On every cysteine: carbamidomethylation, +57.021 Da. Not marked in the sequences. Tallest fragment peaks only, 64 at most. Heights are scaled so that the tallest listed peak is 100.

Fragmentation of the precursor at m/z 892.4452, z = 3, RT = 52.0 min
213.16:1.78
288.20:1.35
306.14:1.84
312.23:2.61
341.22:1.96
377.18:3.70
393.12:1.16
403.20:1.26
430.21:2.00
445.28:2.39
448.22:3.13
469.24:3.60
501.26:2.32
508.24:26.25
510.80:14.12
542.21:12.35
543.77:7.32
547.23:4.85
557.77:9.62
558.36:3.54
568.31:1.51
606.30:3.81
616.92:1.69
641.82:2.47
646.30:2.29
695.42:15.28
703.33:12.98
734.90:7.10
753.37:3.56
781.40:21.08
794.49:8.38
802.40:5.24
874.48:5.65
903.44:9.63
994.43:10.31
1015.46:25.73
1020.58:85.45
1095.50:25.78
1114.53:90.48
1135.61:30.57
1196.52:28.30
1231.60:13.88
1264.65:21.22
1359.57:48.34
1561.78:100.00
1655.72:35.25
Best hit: KPQDHFFDVPAEEDPEVHLGQLK - very high
Molecular formula: C121H179N31O38; Matched intensity: 71%; Bonds covered: 12 of 22; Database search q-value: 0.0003; Order not shown by the fragments: K1-D4, F7-D8, P10-E12, P15-E16, G20-K23
Matched peaks: 1561.78 [y14] | 1114.53 [b9] | 1020.58 [y9] | 1655.72 [b14] | 1135.61 [y10] | 508.24 [b8²⁺] | 1015.46 [b8] | 1264.65 [y11] | 781.40 [y14²⁺] | 695.42 [y6] | 510.80 [y9²⁺] | 542.21 [PAEED internal] | 557.77 [b9²⁺] | 794.49 [y7] | 606.30 [b5] | 469.24 [b4] | 753.37 [b6] | 558.36 [y5] | 445.28 [y4] | 568.31 [y10²⁺]

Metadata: The sample was sourced from Solanum tuberosum. Experimental condition: material: recombinant protein (GST-StBPA) in vitro kinase reaction; treatment: MBP-StBAK1 kinase domain. The protease used was trypsin. Run on Q Exactive.